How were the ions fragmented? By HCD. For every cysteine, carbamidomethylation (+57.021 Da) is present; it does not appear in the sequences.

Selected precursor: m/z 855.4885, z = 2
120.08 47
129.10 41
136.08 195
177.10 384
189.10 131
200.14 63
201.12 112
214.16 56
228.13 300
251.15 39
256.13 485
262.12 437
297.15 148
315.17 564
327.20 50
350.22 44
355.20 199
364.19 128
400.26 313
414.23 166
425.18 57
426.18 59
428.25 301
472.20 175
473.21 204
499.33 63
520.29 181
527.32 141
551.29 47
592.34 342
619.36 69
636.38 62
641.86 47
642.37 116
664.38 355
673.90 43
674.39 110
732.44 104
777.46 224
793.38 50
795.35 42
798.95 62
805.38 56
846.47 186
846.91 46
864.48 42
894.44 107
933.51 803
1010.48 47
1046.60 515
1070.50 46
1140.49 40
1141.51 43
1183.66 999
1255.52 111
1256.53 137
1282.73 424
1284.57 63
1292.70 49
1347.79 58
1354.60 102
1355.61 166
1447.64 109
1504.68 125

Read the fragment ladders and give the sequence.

The 2+ precursor ion, m/z 855.4885, has neutral mass 1708.962 Da.

y ladder from the C-terminus, baseline water + proton = 19.018:
y ion 364.19: +345.17 = a gap (residues unknown)
y ion 520.29: +156.10 = R
y ion 619.36: +99.07 = V
y ion 732.44: +113.08 = L/I
y ion 846.47: +114.03 = N
y ion 933.51: +87.04 = S
y ion 1046.60: +113.09 = L/I
y ion 1183.66: +137.06 = H
y ion 1282.73: +99.07 = V
From the last y ion to the whole peptide (MH+): 427.24 = a gap (residues unknown)

Series: b; read from: N-terminus; start: a proton (1.007):
b2 201.12: +200.11 = a mass that would fit L/I + S, or T + V
b3 315.17: +114.05 = N
b4 428.25: +113.08 = L/I
b5 527.32: +99.07 = V
b6 664.38: +137.06 = H
b7 777.46: +113.08 = L/I
b8 864.48: +87.02 = S

Partial sequence: [gap 200.11]NLVHLSNLVR[gap 345.17]. L = Leu or Ile.

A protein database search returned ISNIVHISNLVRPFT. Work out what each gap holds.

200.11 = IS (calculated 200.116)
345.17 = PFT (calculated 345.169)
Its calculated mass is 1708.962 Da, and the precursor gives 1708.962.

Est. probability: 0.99
Matched peaks: y3 364.19 | y4 520.29 | y5 619.36 | y6 732.44 | y7 846.47 | y8 933.51 | y9 1046.60 | y10 1183.66 | y10²⁺ 592.34 | y11 1282.73 | y11²⁺ 641.86 | y14²⁺ 798.95 | b2 201.12 | b3 315.17 | b4 428.25 | b5 527.32 | b6 664.38 | b7 777.46 | b8 864.48 | b12²⁺ 673.90 | b3-H2O 297.15 | a4 400.26 | a6 636.38 | internal NI-CO 200.14 | internal NI 228.13 | internal HI 251.15 | internal NIV 327.20 | internal IVH 350.22 | internal SNIV 414.23 | F immonium 120.08